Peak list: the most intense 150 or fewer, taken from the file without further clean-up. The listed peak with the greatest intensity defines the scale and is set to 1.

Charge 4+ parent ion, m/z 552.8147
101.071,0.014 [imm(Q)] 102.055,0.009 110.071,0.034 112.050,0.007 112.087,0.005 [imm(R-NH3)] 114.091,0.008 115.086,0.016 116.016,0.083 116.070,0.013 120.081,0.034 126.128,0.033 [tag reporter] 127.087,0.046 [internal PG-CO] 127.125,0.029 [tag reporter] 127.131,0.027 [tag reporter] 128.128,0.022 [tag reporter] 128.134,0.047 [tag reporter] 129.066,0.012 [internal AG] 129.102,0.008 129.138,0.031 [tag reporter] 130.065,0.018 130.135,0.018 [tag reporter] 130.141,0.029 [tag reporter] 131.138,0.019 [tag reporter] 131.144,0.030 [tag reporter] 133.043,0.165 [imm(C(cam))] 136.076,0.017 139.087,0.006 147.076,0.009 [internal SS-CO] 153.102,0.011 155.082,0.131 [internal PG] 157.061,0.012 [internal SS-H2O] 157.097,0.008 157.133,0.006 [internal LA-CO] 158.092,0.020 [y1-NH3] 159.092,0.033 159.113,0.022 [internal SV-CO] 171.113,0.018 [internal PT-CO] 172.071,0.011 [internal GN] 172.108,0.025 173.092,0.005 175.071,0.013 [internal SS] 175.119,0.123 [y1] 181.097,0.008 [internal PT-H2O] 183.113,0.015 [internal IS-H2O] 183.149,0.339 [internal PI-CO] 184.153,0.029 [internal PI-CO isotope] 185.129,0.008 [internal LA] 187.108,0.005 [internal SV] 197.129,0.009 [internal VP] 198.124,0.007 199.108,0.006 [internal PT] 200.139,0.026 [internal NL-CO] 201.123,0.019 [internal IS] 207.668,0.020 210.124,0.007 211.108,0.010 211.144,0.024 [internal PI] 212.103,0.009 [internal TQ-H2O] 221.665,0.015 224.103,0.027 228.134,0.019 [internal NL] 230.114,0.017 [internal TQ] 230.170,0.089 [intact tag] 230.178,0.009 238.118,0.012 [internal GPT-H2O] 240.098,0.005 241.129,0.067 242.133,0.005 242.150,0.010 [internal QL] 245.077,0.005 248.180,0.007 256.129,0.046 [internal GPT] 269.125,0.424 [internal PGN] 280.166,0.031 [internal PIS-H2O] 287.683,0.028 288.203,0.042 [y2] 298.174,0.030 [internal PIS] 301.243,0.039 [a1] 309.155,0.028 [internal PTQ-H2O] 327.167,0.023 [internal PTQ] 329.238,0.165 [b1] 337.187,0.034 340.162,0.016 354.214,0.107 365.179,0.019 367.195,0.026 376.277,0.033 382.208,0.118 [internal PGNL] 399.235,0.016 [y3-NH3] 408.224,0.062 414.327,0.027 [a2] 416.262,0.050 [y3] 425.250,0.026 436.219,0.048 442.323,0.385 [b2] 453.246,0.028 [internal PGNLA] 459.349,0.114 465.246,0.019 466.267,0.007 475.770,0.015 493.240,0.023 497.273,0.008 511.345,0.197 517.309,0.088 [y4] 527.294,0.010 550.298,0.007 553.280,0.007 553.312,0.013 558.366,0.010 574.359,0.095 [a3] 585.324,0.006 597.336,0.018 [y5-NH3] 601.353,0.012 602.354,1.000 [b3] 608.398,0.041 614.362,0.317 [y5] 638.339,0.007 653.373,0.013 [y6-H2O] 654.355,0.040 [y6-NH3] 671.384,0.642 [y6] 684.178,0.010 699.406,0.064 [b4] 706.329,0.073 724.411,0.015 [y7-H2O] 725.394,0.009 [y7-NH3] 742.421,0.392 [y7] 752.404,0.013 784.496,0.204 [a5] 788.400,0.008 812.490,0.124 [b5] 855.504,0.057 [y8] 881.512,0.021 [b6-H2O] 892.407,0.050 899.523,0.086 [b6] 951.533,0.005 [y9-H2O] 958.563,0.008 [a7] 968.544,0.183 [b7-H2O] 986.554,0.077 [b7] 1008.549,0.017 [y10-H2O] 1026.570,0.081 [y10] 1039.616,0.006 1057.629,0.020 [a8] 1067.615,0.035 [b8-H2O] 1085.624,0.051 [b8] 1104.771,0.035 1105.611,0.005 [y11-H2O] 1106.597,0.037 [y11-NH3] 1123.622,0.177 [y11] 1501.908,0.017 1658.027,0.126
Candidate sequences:
- [TMT6plex]-VIC[Carbamidomethyl]PISSVPGNLAGPTQLR - almost certain
Elemental formula: C94[13C]4H167N26[15N]O28S
Theoretical neutral mass: 2207.2299 Da
Precursor error: -0.1 ppm
Matched intensity: 80%
Bond coverage: 17 of 18
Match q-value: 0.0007
Source protein: Desmoglein-3 (DSG3, P32926)
Protein positions: 965-983
Protein's organism: Homo sapiens
Measured neutral mass: 2207.230 Da

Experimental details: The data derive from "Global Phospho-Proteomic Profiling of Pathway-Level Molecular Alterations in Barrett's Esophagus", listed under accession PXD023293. The analysed material came from Homo sapiens. Recorded for this sample: material: esophageal biopsy; multiplexed: Barrett's esophagus, paired adjacent normal and non-Barrett's control biopsies. Protease for the digest: trypsin. The mass spectrometer was Q Exactive HF-X. Where isotope peaks gave a fragment's charge, it was converted to its singly charged m/z.